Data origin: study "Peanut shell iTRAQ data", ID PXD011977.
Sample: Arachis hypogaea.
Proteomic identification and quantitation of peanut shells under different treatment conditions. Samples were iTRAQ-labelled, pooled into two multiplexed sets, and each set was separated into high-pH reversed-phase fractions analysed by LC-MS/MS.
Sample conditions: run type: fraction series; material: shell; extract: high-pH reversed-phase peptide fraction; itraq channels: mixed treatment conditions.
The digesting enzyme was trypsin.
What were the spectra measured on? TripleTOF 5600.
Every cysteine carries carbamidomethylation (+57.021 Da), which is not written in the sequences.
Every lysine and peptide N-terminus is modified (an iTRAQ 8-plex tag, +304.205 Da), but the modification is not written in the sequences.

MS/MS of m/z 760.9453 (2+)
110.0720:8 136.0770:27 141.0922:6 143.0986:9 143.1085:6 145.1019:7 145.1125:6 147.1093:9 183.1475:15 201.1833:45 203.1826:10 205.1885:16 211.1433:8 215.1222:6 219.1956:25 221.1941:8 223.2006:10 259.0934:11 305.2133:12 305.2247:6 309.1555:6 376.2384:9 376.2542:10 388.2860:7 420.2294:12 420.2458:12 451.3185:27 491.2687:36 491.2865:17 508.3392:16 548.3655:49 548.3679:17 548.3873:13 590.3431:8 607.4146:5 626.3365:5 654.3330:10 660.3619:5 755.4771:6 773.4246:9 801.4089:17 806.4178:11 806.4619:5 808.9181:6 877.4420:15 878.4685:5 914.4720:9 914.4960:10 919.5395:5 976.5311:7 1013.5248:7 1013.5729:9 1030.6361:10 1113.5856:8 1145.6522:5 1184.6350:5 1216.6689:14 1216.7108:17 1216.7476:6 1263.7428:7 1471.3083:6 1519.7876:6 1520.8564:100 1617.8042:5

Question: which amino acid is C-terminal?
Residue: lysine (K).

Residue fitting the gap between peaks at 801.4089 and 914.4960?
For a gap of 113.0871, the match is leucine or isoleucine (L/I), with residue mass 113.0841.

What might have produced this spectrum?
1. ADYFLVGK [near certain]

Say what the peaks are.
immonium Y at 136.0770; intact tag at 305.2133; b1 at 376.2542; y1 at 451.3185; b2 at 491.2687; y2 at 508.3392; y3 at 607.4146; a3 at 626.3365; b3 at 654.3330; b4 at 801.4089; b5 at 914.4960; b6 at 1013.5729; y6 at 1030.6361; y7 at 1145.6522

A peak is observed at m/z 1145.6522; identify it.
m/z 1145.6522 is assigned as y7, that is, the last 7 residues (DYFLVGK), charge 1+.

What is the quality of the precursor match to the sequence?
We calculate m/z 760.9503, so the error is -6.5 ppm.

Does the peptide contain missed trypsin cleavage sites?
It has none.

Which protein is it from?
Alpha-1,4 glucan phosphorylase (Ahy_A03g010843, A0A445DNP8), residues 921 to 928 (not unique: other genes encoding it, 3).